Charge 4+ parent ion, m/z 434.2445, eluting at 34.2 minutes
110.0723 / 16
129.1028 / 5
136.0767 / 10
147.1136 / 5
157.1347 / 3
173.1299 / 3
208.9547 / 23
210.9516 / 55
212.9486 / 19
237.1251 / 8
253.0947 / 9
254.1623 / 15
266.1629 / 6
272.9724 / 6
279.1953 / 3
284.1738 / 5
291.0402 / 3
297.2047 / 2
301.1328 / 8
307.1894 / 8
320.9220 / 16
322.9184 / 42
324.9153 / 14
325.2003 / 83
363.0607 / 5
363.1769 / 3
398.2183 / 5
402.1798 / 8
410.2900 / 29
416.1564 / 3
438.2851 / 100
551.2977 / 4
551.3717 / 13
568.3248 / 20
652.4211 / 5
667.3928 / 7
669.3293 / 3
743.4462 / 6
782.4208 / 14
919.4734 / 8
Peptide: RPAILTYHDVGLNHK
Reliability: firm, 99%
Modifications: none; Formula: C78H124N24O21; Backbone bonds with an ion: 12 of 14; Order taken from the database: R1-P2, G11-L12
Labelled peaks: 110.0723 is immonium H, 129.1028 is y1-H2O, 136.0767 is immonium Y, 147.1136 is y1, 253.0947 is int HD, 254.1623 is b2, 266.1629 is y2-H2O, 284.1738 is y2, 297.2047 is a3, 301.1328 is int YH, 307.1894 is b3-H2O, 325.2003 is b3, 398.2183 is y3, 402.1798 is int TYH, 410.2900 is a4, 416.1564 is int YHD, 438.2851 is b4, 551.2977 is y5-NH3, 551.3717 is b5, 568.3248 is y5, 652.4211 is b6, 667.3928 is y6, 782.4208 is y7, 919.4734 is y8

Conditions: Organism(s): Homo sapiens. Ion dissociation was performed by HCD.